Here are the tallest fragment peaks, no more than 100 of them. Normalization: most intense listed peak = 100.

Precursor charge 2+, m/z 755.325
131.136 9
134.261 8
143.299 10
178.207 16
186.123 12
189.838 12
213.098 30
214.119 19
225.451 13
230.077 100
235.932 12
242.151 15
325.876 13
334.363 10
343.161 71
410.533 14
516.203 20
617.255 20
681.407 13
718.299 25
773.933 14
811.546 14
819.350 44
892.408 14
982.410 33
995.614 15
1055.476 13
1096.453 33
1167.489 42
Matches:
1) NDIANYTTTTSDHG: near certain, 99%
PTMs: none; Bond coverage: 9 of 13; Protein: Endonuclease/exonuclease/phosphatase (Fjoh_0074, A5FNW0); Position in protein: 1013-1026; Species: Flavobacterium johnsoniae; Neutral mass: 1508.635 Da; Specificity: one end was not made by the enzyme
Fragment matches:
230.077	b2
343.161	b3
819.350	y8
1167.489	y11
1096.453	y10
982.410	y9
213.098	y2
718.299	y7
617.255	y6
516.203	y5

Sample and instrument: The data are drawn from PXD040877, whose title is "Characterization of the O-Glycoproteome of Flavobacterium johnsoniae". Sample origin: Flavobacterium johnsoniae UW101. Experimental condition: strain: UW101; extract: SDS-PAGE gel bands, trypsin digest. Enzyme used for proteolysis: trypsin. The data come from Orbitrap Fusion Lumos.